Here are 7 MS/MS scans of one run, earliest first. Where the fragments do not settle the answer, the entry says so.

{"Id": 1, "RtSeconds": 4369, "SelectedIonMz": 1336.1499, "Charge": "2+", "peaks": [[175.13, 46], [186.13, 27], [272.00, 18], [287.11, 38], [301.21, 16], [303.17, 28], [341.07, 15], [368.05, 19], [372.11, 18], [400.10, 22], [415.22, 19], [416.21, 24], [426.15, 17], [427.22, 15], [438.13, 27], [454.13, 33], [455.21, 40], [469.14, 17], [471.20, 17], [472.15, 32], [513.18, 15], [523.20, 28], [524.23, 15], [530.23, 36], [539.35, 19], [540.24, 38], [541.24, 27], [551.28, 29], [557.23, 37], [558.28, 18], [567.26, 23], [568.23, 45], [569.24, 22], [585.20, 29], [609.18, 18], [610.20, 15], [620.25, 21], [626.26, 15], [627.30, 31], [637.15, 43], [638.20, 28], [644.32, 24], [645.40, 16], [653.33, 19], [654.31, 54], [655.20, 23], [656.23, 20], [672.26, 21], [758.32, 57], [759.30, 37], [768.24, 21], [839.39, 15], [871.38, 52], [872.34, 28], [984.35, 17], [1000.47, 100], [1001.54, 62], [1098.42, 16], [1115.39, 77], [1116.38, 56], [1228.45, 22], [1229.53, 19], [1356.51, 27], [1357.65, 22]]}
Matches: {"NANDGISIAQTTEGALN[Deamidated]EINNNLQR": 0.50, "NANDGISIAQTTEGALNEINN[Deamidated]NLQR": 0.20, "NANDGISIAQTTEGALNEIN[Deamidated]NNLQR": 0.15}
Fragment annotation (first sequence):
  1000.47 y8+
  1115.39 y9+
  1001.54 y8+ isotope
  758.32 y6+
  1116.38 y9+ isotope
  654.31 b7-H2O+
  871.38 y7+
  175.13 y1+
  568.23 b6-NH3+
  557.23 a6+
  530.23 y4+
  454.13 b5-H2O+
  472.15 b5+
  627.30 y5-NH3+
  585.20 b6+
  872.34 y7+ isotope
  303.17 y2+
  1356.51 y12+
  186.13 b2+
  416.21 y3+
  644.32 y5+
  567.26 b6-H2O+
  1228.45 y10+
  569.24 b6-NH3+ isotope
  1357.65 y12+ isotope
  672.26 b7+
  768.24 b8-NH3+
  415.22 b4+
  1229.53 y10+ isotope
  272.00 a3+
  984.35 b10+
  1098.42 y9-NH3+
  839.39 b9-NH3+
  513.18 y4-NH3+
  626.26 y5-H2O+

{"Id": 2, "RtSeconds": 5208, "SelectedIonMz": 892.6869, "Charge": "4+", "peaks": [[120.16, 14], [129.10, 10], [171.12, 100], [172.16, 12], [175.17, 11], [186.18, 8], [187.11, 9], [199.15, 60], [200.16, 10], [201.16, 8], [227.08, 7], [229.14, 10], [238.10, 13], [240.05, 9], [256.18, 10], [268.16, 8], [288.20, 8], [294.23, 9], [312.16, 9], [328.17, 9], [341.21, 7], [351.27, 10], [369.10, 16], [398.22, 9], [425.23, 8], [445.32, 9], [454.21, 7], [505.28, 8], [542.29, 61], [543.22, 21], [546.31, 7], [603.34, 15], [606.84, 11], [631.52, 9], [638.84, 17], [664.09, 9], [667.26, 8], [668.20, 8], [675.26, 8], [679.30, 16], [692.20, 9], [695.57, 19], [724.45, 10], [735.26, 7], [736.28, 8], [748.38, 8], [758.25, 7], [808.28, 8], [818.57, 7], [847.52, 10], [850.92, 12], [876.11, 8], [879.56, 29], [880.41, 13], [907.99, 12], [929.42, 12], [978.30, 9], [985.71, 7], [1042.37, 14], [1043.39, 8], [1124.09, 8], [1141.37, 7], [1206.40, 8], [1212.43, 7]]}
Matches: {"VVEGTQFEC[Carbamidomethyl]LK[Carbamidomethyl]DTFVGPTLIAYSM[Oxidation]EHPGAAAR": 0.35, "[Carbamidomethyl]-VVEGTQFEC[Carbamidomethyl]LKDTFVGPTLIAYSM[Oxidation]EHPGAAAR": 0.05}
Fragment annotation (first sequence):
  171.12 a2+
  542.29 y6+
  199.15 b2+
  879.56 y17++
  543.22 y6+ isotope
  695.57 y13++
  638.84 y12++
  679.30 y7+
  603.34 y11++
  120.16 imm F
  1042.37 y10+
  850.92 y16++
  929.42 y18++
  175.17 y1+
  229.14 y2-NH3+
  445.32 y5+
  328.17 b3+
  1124.09 y30+++
  1043.39 y10+ isotope
  808.28 y8+
  985.71 y26+++

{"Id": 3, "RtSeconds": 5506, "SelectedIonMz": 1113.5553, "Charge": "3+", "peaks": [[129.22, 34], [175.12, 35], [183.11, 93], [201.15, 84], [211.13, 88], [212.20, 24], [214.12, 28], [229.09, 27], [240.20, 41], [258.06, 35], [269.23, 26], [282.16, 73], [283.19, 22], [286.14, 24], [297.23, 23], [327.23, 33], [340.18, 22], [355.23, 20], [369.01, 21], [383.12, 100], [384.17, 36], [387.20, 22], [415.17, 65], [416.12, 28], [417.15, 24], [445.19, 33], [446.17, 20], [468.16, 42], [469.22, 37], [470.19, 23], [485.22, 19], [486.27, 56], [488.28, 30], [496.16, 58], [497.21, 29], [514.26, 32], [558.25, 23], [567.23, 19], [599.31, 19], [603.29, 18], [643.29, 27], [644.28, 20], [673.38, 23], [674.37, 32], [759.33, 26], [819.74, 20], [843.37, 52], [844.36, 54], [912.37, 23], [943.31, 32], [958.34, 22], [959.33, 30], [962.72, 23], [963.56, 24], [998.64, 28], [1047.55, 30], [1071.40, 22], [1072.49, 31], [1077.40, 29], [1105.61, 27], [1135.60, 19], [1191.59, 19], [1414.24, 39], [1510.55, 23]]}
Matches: {"EVN[Deamidated]GLPLAYLDSAASAQKPNQVIDAESAFYR": 0.40}
Fragment annotation:
  383.12 b4-H2O+
  211.13 b2-H2O+
  201.15 a2+
  496.16 b5-H2O+
  843.37 y7+
  384.17 b4-H2O+ isotope
  175.12 y1+
  514.26 b5+
  1077.40 y20++
  229.09 b2+
  643.29 y5+
  962.72 y17++
  958.34 y8+ or b9+
  1071.40 y9+ or b10+
  819.74 y14++
  485.22 y3+

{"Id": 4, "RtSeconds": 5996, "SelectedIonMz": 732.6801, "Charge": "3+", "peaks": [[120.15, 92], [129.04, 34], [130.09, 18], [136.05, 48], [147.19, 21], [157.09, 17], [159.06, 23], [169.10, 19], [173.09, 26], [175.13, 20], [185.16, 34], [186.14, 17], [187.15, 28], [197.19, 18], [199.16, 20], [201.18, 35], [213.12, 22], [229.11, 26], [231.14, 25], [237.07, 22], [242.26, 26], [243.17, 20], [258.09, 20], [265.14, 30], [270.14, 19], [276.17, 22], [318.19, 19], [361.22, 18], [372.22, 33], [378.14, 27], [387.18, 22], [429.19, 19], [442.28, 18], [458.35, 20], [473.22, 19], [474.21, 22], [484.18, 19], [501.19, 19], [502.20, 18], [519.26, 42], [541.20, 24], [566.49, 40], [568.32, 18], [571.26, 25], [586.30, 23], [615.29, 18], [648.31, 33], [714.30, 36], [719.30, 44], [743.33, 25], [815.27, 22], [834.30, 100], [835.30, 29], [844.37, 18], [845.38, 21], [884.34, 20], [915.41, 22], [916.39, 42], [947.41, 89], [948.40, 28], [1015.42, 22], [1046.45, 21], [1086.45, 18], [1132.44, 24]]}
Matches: {"VN[Deamidated]GDDLEASFTVIDAEGSVEK": 0.80}
Fragment annotation:
  834.30 y8+
  120.15 imm F
  947.41 y9+
  719.30 y7+
  519.26 y5+
  129.04 y1-H2O+
  648.31 y6+
  835.30 y8+ isotope
  187.15 a2+
  948.40 y9+ isotope
  1132.44 b11-H2O+
  815.27 b8+
  276.17 y2+
  387.18 b4+
  474.21 y9++ or a5+
  147.19 y1+
  1046.45 y10+
  258.09 y2-H2O+
  884.34 b9-H2O+
  501.19 y5-H2O+
  484.18 b5-H2O+
  615.29 b6+

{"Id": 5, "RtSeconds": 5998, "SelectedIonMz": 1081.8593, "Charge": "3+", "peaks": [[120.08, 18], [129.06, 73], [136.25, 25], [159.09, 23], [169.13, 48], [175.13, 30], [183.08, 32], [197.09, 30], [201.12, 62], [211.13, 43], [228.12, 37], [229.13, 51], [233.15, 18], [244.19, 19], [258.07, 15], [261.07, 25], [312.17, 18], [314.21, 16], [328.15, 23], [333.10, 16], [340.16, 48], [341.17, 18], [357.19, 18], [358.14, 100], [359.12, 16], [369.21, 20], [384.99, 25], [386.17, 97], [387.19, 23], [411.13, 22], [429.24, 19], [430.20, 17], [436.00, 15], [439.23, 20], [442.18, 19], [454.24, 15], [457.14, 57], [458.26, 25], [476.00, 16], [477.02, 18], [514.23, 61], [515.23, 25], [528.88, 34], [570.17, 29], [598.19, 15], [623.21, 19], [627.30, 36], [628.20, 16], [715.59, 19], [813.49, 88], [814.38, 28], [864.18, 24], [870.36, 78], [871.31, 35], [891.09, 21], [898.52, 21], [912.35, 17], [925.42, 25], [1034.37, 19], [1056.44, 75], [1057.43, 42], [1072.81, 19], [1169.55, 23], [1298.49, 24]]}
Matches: {"EVEVKPTDQM[Oxidation]C[Carbamidomethyl]N[Deamidated]GLPVMEIWGWIKPNR": 0.80, "EVEVKPTDQ[Deamidated]M[Oxidation]C[Carbamidomethyl]NGLPVMEIWGWIKPNR": 0.10}
Fragment annotation (first sequence):
  358.14 b3+
  386.17 y3+
  813.49 y6+ or y13++
  870.36 y7+
  1056.44 y8+
  201.12 a2+
  514.23 y4+
  457.14 b4+
  229.13 b2+
  340.16 b3-H2O+
  211.13 b2-H2O+
  1057.43 y8+ isotope
  627.30 y5+
  871.31 y7+ isotope
  528.88 y8++
  175.13 y1+
  515.23 y4+ isotope
  1298.49 y10+
  159.09 imm W
  1169.55 y9+
  387.19 y3+ isotope
  898.52 y15++ or b8+
  369.21 y3-NH3+
  439.23 b4-H2O+
  715.59 y11++
  429.24 a4+
  359.12 b3+ isotope
  628.20 y5+ isotope
  314.21 y5++
  436.00 y7++

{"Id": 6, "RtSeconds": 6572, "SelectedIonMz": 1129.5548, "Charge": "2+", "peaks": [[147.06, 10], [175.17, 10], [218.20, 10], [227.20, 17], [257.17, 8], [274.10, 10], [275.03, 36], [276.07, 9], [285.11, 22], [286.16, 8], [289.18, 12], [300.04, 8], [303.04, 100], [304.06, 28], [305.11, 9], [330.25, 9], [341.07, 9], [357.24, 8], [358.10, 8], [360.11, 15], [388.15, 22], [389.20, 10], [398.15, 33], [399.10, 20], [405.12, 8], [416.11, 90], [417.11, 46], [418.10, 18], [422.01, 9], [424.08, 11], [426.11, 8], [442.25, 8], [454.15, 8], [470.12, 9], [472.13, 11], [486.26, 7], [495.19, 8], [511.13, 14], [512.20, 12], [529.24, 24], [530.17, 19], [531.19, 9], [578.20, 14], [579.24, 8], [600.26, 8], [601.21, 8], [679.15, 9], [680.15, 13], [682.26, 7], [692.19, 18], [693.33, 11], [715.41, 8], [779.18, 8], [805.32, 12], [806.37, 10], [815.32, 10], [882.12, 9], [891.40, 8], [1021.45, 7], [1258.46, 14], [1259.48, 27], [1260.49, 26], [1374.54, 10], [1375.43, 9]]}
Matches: {"[Acetyl]-EMLIADGIDPNELLNSMAAAK": 0.55}
Fragment annotation:
  303.04 b2+
  416.11 b3+
  275.03 a2+
  398.15 b3-H2O+
  529.24 b4+
  388.15 a3+
  692.19 y7+
  360.11 y4+
  511.13 b4-H2O+
  1258.46 y12+
  578.20 y6+
  289.18 y3+
  805.32 y8+
  147.06 y1+
  218.20 y2+
  600.26 b5+

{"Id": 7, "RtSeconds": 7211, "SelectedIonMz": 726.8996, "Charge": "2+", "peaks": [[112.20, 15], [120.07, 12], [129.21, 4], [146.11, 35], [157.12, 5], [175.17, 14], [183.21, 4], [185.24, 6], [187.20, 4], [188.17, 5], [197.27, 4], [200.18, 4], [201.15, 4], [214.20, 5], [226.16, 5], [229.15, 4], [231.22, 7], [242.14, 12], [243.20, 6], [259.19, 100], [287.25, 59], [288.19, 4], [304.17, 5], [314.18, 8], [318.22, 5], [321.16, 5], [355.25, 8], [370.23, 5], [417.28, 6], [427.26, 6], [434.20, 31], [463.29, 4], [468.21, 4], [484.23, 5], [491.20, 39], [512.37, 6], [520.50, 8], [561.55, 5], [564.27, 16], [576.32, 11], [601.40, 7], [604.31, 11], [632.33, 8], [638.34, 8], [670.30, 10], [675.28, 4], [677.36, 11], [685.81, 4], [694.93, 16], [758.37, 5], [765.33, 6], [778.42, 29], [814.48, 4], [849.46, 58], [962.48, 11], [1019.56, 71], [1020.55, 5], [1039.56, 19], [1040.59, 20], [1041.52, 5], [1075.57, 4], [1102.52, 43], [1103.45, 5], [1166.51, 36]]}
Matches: {"[Delta:H(2)C(2)]-IFM[Oxidation]GLATIFLER": 0.80}
Fragment annotation:
  259.19 a2+
  1019.56 y9+
  287.25 b2+
  849.46 y7+
  491.20 b4+
  1166.51 y10+
  434.20 b3+
  778.42 y6+
  564.27 y4+
  112.20 a1+
  175.17 y1+
  120.07 imm F
  576.32 a5+
  962.48 y8+
  677.36 y5+
  604.31 b5+
  417.28 y3+
  157.12 y1-H2O+
  758.37 b7-H2O+
  304.17 y2+
  1020.55 y9+ isotope
  463.29 a4+
  675.28 b6+

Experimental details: Sample origin: Salmonella phage SPN3US. Cells pelleted, boiled in SDS buffer, separated on 12% SDS-PAGE, each lane cut into six slices, reduced (TCEP), alkylated (iodoacetamide), trypsin digested in gel; HPLC-ESI-MS/MS on Orbitrap Fusion Lumos. Recorded for this sample: material: cells; medium: M9CA medium with glucose. Digested with trypsin. Run on Orbitrap Fusion Lumos. Expect fragment mass errors of up to 0.5 m/z.